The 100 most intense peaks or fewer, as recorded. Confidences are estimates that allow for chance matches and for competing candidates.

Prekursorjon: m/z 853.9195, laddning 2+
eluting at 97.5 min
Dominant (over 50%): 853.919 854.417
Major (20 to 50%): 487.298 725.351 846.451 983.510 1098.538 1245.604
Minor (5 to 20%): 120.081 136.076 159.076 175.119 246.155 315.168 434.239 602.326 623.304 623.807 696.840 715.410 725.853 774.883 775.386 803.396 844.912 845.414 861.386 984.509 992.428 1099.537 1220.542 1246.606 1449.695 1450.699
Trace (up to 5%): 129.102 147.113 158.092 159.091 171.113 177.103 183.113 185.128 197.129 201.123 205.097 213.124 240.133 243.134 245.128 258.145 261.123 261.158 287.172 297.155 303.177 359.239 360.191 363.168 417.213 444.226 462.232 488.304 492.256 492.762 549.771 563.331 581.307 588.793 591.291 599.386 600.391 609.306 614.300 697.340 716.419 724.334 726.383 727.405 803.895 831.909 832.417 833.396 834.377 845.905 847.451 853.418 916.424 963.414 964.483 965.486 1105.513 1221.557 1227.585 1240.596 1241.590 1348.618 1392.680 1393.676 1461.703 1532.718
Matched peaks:
853.92: prec++
854.42: prec++ isotope
983.51: y8+
725.35: y12++
487.30: y4+
1245.60: y10+
1098.54: y9+
846.45: y7+
715.41: y6+
175.12: y1+
120.08: immonium F
725.85: y12++ isotope
1449.70: y12+
1246.61: y10+ isotope
845.41: prec-H2O++ isotope
844.91: prec-H2O++
602.33: y5+
774.88: y13++
696.84: y11++
984.51: y8+ isotope
623.30: y10++
1099.54: y9+ isotope
1220.54: b11+
1450.70: y12+ isotope
159.08: b2+
861.39: b8+
803.40: y14++
992.43: b9+
315.17: b4+
775.39: y13++ isotope
434.24: a5+
246.16: y2+
623.81: y10++ isotope
258.15: b3+
492.26: y8++
847.45: y7+ isotope
1392.68: y11+
697.34: y11++ isotope
803.90: y14++ isotope
724.33: b7+
1105.51: b10+
833.40: a8+
549.77: y9++
205.10: int GF
462.23: b5+
1393.68: y11+ isotope
177.10: int GF-CO
488.30: y4+ isotope
591.29: b6-H2O+
359.24: y3+
716.42: y6+ isotope
581.31: a6+
492.76: y8++ isotope
614.30: y10-H2O++
297.16: b4-H2O+
185.13: int LA
287.17: a4+
444.23: b5-H2O+
609.31: b6+
158.09: y1-NH3+
240.13: b3-H2O+
1532.72: b14+
1227.59: y10-H2O+
Call: TGVGFFDHMLDQLAR - 0.99
Mods: none
Molecular formula: C76H115N21O22S
Theoretical neutral mass: 1705.8246 Da
Explained intensity: 89%
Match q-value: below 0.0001
Protein's organism: Paracoccus denitrificans

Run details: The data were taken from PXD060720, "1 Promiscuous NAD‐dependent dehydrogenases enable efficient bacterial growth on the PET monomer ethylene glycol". Biological source: Paracoccus denitrificans SD1. The sample: material: cells. For digestion, trypsin was used. Fragmentation: HCD; instrument: Orbitrap Exploris 480.